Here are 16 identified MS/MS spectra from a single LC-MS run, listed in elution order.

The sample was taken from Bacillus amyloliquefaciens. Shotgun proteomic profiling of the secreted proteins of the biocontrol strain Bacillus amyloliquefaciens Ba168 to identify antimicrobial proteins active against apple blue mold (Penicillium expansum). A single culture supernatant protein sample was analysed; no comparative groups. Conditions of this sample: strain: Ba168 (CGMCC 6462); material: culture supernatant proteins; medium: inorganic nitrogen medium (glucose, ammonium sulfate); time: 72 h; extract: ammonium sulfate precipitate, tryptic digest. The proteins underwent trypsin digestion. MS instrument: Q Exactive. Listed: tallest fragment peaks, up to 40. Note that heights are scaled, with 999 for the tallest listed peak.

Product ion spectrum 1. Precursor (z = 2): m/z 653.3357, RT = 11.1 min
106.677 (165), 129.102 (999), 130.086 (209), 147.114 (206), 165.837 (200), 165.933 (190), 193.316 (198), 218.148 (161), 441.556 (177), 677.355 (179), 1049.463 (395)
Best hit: KKQEDASETAAK, 0.90
Precursor error: -0.3 ppm; Backbone bonds with an ion: 4 of 11
Matched peaks: 147.11 = y1; 218.15 = y2; 677.36 = y7; 1049.46 = y10; 129.10 = y1-H2O; 130.09 = y1-NH3

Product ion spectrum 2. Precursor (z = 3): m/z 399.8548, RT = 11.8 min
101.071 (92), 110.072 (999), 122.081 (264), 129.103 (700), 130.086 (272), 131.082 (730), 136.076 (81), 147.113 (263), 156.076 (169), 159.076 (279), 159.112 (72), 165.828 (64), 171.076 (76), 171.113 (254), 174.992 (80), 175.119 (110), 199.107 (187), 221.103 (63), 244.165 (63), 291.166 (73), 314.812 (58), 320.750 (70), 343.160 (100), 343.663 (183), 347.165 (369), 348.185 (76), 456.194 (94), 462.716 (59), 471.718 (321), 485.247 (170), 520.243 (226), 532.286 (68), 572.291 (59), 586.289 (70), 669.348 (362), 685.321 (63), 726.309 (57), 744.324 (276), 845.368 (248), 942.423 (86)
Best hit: SAPPTSGDHGSGK, 0.99
Precursor error: +0.3 ppm; Backbone bonds with an ion: 8 of 12; From protein: Multifunctional 2',3'-cyclic-nucleotide 2'-phosphodiesterase/3'-nucleotidase/5'-nucleotidase (PV946_19580, A0AAP3YIN0)
Matched peaks: 147.11 = y1; 291.17 = y3; 348.19 = y4; 485.25 = y5; 744.32 = y8; 845.37 = y9; 942.42 = y10; 471.72 = y10(2+); 314.81 = y10(3+); 520.24 = y11(2+); 347.17 = y11(3+); 159.08 = b2; 129.10 = y1-H2O; 130.09 = y1-NH3; 726.31 = y8-H2O; 462.72 = y10-H2O(2+); 131.08 = a2; 171.11 = internal PT-CO; 199.11 = internal PT; 343.16 = internal PTSG; 110.07 = immonium H

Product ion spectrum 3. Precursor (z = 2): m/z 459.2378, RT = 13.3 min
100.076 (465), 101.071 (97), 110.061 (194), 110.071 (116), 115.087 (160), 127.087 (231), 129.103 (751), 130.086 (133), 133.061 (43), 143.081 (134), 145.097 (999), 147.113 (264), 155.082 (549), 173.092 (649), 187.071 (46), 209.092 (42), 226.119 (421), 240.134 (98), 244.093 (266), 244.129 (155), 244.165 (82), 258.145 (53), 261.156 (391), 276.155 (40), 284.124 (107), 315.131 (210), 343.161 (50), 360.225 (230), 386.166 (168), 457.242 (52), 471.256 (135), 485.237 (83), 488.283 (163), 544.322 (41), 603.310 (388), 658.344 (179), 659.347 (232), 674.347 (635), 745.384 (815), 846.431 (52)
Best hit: ATAADQVNK, 0.99
Precursor error: -0.4 ppm; Backbone bonds with an ion: 8 of 8; From protein: Glycine betaine ABC transporter substrate-binding protein (PV946_16555, A0AAP3YHP6)
Matched peaks: 147.11 = y1; 261.16 = y2; 360.23 = y3; 488.28 = y4; 603.31 = y5; 674.35 = y6; 745.38 = y7; 846.43 = y8; 173.09 = b2; 244.13 = b3; 129.10 = y1-H2O; 130.09 = y1-NH3; 471.26 = y4-NH3; 155.08 = b2-H2O; 226.12 = b3-H2O; 145.10 = a2; 115.09 = internal AA-CO; 143.08 = internal AA; 187.07 = internal AD; 244.09 = internal DQ; 315.13 = internal ADQ; 343.16 = internal DQV; 386.17 = internal AADQ; 101.07 = immonium Q

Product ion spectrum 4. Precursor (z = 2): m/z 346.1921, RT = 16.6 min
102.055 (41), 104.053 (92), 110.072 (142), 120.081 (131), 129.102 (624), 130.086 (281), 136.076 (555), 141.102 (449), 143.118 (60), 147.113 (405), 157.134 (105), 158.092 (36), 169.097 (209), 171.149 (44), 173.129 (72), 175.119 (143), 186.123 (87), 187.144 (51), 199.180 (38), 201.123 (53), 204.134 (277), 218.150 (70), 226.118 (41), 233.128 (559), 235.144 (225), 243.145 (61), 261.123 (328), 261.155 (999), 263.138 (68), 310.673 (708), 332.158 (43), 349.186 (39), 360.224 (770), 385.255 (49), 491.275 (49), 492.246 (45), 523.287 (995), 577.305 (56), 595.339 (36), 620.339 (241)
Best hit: APYVGGK, 0.99
Precursor error: -0.6 ppm; Backbone bonds with an ion: 6 of 6
Matched peaks: 147.11 = y1; 204.13 = y2; 261.16 = y3; 360.22 = y4; 523.29 = y5; 620.34 = y6; 310.67 = y6(2+); 169.10 = b2; 332.16 = b3; 129.10 = y1-H2O; 130.09 = y1-NH3; 186.12 = y2-H2O; 243.15 = y3-H2O; 141.10 = a2; 233.13 = internal PY-CO; 235.14 = internal YV-CO; 261.12 = internal PY; 263.14 = internal YV; 136.08 = immonium Y

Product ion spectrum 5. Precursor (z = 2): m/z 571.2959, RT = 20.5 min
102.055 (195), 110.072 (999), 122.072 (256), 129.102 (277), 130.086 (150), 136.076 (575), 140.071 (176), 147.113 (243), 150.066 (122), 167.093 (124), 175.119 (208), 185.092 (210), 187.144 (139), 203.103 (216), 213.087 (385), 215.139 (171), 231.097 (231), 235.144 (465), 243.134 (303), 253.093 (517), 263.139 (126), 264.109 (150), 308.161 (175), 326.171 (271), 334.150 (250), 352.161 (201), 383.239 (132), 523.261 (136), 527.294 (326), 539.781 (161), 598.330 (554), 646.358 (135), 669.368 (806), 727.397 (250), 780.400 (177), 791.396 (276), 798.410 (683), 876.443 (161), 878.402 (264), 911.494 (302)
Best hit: ETLEAAGSHVK, 0.99
Precursor error: -0.2 ppm; Backbone bonds with an ion: 7 of 10; From protein: N-acetylmuramic acid 6-phosphate etherase (murQ, A0AAP3YH13)
Matched peaks: 147.11 = y1; 383.24 = y3; 527.29 = y5; 598.33 = y6; 669.37 = y7; 798.41 = y8; 911.49 = y9; 231.10 = b2; 129.10 = y1-H2O; 130.09 = y1-NH3; 780.40 = y8-H2O; 213.09 = b2-H2O; 326.17 = b3-H2O; 878.40 = b9-H2O; 102.06 = a1; 203.10 = a2; 187.14 = internal TL-CO; 215.14 = internal TL; 243.13 = internal LE; 110.07 = immonium H

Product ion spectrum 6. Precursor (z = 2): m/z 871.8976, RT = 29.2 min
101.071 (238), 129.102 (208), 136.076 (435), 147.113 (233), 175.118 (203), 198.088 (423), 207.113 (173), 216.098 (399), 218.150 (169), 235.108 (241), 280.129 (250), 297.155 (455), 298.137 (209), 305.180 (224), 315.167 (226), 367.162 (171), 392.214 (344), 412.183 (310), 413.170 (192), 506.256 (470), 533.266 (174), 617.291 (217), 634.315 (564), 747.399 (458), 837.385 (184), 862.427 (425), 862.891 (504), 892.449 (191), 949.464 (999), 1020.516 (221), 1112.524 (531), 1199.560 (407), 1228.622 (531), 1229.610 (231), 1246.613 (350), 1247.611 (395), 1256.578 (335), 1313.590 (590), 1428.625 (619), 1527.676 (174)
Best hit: QSVDGGSYSDIQNSSAK, 0.99
Precursor error: +3.0 ppm; Backbone bonds with an ion: 15 of 16
Matched peaks: 147.11 = y1; 218.15 = y2; 305.18 = y3; 392.21 = y4; 506.26 = y5; 634.32 = y6; 747.40 = y7; 862.43 = y8; 949.46 = y9; 1112.52 = y10; 1199.56 = y11; 1256.58 = y12; 1313.59 = y13; 1428.63 = y14; 216.10 = b2; 315.17 = b3; 129.10 = y1-H2O; 617.29 = y6-NH3; 198.09 = b2-H2O; 297.16 = b3-H2O; 298.14 = b3-NH3; 412.18 = b4-H2O; 413.17 = b4-NH3; 101.07 = a1; 862.89 = p-H2O(2+); 136.08 = immonium Y

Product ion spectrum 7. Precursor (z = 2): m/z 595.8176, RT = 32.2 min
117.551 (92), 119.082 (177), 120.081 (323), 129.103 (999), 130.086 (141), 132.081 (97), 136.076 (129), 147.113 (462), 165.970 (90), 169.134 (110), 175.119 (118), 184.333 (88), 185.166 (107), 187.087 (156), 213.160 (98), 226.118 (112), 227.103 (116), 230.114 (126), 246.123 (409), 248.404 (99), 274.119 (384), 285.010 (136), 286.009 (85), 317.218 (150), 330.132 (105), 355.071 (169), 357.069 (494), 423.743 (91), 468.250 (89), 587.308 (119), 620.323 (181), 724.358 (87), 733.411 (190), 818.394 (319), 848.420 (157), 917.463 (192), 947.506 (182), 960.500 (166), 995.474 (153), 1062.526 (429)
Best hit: KDVDISTDGLK, 0.99
Precursor error: +1.4 ppm; Backbone bonds with an ion: 7 of 10
Matched peaks: 147.11 = y1; 317.22 = y3; 620.32 = y6; 733.41 = y7; 848.42 = y8; 947.51 = y9; 1062.53 = y10; 129.10 = y1-H2O; 130.09 = y1-NH3; 226.12 = b2-H2O; 227.10 = b2-NH3; 587.31 = p-NH3(2+)

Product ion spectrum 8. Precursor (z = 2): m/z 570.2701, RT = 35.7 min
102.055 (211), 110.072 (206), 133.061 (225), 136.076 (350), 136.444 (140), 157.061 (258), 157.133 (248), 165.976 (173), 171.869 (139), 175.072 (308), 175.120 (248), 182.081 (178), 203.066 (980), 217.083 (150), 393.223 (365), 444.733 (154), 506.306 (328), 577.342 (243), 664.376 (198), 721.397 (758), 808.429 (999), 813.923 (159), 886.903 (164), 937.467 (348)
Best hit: SDESGSAIAFR, 0.99
Precursor error: +0.2 ppm; Backbone bonds with an ion: 8 of 10
Matched peaks: 175.12 = y1; 393.22 = y3; 506.31 = y4; 577.34 = y5; 664.38 = y6; 721.40 = y7; 808.43 = y8; 937.47 = y9; 203.07 = b2; 175.07 = a2; 217.08 = internal ES; 102.06 = immonium E

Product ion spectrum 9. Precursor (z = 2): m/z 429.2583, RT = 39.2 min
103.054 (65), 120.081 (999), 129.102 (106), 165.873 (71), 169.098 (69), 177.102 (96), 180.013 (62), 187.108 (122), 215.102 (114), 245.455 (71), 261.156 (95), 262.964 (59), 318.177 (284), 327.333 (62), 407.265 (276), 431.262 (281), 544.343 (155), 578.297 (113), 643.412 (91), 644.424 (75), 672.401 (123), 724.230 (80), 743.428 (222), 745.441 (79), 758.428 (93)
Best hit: VDVLLGGGK, 0.99
Precursor error: +0.3 ppm; Backbone bonds with an ion: 5 of 8
Matched peaks: 261.16 = y3; 318.18 = y4; 431.26 = y5; 544.34 = y6; 643.41 = y7; 215.10 = b2; 129.10 = y1-H2O; 187.11 = a2

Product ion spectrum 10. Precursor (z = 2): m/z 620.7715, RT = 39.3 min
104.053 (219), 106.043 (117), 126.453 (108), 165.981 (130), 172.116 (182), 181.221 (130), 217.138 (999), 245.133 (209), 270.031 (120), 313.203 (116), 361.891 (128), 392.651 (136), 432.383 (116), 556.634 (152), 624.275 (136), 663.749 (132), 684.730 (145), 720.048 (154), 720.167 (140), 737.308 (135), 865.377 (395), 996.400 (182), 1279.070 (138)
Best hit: MLMGAGDEMASK, 0.90
Precursor error: -1.1 ppm; Backbone bonds with an ion: 3 of 11
Matched peaks: 737.31 = y7; 865.38 = y9; 996.40 = y10; 245.13 = b2; 217.14 = a2; 104.05 = immonium M

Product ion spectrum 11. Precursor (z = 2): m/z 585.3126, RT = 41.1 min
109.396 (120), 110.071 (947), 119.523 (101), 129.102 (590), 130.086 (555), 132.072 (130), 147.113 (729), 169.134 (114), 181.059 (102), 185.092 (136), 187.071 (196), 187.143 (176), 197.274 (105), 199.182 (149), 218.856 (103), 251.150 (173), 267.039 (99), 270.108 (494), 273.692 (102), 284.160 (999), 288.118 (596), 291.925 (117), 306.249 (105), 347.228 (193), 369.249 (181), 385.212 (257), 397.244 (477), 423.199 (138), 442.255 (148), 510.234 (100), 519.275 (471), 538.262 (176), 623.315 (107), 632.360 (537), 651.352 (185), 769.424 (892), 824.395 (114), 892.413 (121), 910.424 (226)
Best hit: ADTLHLGDSLK, 0.99
Precursor error: +1.6 ppm; Backbone bonds with an ion: 8 of 10; From protein: SH3 domain-containing protein (PV946_06085, A0AAP3YDQ5)
Matched peaks: 147.11 = y1; 347.23 = y3; 519.28 = y5; 632.36 = y6; 769.42 = y7; 385.21 = y7(2+); 187.07 = b2; 288.12 = b3; 538.26 = b5; 651.35 = b6; 910.42 = b9; 129.10 = y1-H2O; 130.09 = y1-NH3; 270.11 = b3-H2O; 892.41 = b9-H2O; 251.15 = internal LH; 423.20 = internal HLGD; 110.07 = immonium H

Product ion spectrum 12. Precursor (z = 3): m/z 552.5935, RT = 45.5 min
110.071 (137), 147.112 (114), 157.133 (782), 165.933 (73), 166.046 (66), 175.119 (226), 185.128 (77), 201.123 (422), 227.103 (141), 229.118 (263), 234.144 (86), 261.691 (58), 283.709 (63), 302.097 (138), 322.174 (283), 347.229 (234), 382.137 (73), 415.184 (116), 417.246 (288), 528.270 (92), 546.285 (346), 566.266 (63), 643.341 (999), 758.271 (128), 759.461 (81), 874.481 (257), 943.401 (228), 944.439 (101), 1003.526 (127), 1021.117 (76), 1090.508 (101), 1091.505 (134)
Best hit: AIEDHFDNAPELER, 0.90
Precursor error: -0.0 ppm; Backbone bonds with an ion: 6 of 13; From protein: UTP--glucose-1-phosphate uridylyltransferase (BKP66_08000, A0AAP7N7K4)
Matched peaks: 175.12 = y1; 417.25 = y3; 546.29 = y4; 643.34 = y5; 322.17 = y5(2+); 1090.51 = y9; 185.13 = b2; 528.27 = y4-H2O; 157.13 = a2; 227.10 = internal PE; 382.14 = internal EDH; 110.07 = immonium H; 1091.51 = y9+i

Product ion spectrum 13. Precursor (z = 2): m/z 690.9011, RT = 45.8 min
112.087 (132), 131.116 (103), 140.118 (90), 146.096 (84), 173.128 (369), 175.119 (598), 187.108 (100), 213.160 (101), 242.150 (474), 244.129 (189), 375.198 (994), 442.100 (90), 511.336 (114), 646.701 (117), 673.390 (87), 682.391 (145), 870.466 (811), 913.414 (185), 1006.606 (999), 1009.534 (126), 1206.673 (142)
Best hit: IQLRPVAIDAER, 0.90
Precursor error: -0.6 ppm; Backbone bonds with an ion: 4 of 11
Matched peaks: 175.12 = y1; 375.20 = y3; 870.47 = y8; 242.15 = b2; 511.34 = b4; 1006.61 = b9; 1206.67 = b11; 1009.53 = y9-NH3; 682.39 = p-NH3(2+); 112.09 = immonium R-NH3

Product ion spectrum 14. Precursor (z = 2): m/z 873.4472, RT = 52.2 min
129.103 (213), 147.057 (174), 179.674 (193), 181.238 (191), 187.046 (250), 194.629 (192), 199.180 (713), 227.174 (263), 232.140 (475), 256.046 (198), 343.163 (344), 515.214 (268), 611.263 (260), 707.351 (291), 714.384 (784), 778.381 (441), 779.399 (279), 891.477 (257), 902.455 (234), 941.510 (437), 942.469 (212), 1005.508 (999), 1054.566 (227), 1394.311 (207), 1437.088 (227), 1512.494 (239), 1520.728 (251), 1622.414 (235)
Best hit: ILGDNDINIATM(ox)QVGR, 0.90
Precursor error: +1.2 ppm; Backbone bonds with an ion: 6 of 15
Matched peaks: 232.14 = y2; 707.35 = y6; 778.38 = y7; 891.48 = y8; 1005.51 = y9; 227.17 = b2; 714.38 = y7-CH4SO; 941.51 = y9-CH4SO; 611.26 = b6-NH3; 199.18 = a2; 343.16 = internal NDI

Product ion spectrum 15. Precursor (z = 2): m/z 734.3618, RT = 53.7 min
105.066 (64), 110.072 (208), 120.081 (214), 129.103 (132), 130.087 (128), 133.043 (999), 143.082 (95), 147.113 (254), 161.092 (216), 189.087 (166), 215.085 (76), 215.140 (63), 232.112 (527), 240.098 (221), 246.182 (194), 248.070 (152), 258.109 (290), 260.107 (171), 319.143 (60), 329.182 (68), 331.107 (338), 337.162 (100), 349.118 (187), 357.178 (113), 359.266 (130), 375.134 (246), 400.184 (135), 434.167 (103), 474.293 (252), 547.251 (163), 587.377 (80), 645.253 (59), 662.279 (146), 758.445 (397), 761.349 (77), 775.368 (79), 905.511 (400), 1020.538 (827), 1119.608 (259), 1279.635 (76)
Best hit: TSC(cam)VDFGNIDIVK, 0.99
Precursor error: +1.0 ppm; Backbone bonds with an ion: 10 of 12
Matched peaks: 147.11 = y1; 246.18 = y2; 359.27 = y3; 474.29 = y4; 587.38 = y5; 758.45 = y7; 905.51 = y8; 1020.54 = y9; 1119.61 = y10; 1279.64 = y11; 189.09 = b2; 349.12 = b3; 129.10 = y1-H2O; 130.09 = y1-NH3; 331.11 = b3-H2O; 161.09 = a2; 232.11 = internal C(cam)V-CO; 248.07 = internal SC(cam); 260.11 = internal C(cam)V; 319.14 = internal FGN; 375.13 = internal C(cam)VD; 400.18 = internal GNID; 434.17 = internal DFGN; 120.08 = immonium F; 133.04 = immonium C(cam)

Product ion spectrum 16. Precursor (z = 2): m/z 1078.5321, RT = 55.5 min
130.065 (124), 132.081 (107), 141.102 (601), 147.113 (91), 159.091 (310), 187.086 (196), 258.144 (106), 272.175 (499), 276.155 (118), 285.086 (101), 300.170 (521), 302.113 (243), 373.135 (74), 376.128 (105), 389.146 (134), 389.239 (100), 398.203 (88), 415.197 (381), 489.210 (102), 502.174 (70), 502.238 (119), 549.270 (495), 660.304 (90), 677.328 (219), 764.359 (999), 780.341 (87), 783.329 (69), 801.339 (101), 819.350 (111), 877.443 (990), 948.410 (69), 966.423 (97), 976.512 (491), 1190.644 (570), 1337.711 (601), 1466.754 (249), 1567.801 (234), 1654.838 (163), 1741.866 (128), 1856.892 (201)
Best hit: LWDSSTEFLTVLSQC(cam)IEK, 0.99
Precursor error: -0.5 ppm; Backbone bonds with an ion: 15 of 17; From protein: Tat pathway signal sequence domain protein (PV946_09025, A0AAP3YF00)
Matched peaks: 147.11 = y1; 276.16 = y2; 389.24 = y3; 549.27 = y4; 677.33 = y5; 764.36 = y6; 877.44 = y7; 976.51 = y8; 1190.64 = y10; 1337.71 = y11; 1466.75 = y12; 1567.80 = y13; 1654.84 = y14; 1741.87 = y15; 1856.89 = y16; 300.17 = b2; 415.20 = b3; 819.35 = b7; 966.42 = b8; 258.14 = y2-H2O; 660.30 = y5-NH3; 801.34 = b7-H2O; 948.41 = b8-H2O; 272.18 = a2; 302.11 = internal WD; 376.13 = internal SQC(cam); 389.15 = internal WDS; 489.21 = internal LSQC(cam); 159.09 = immonium W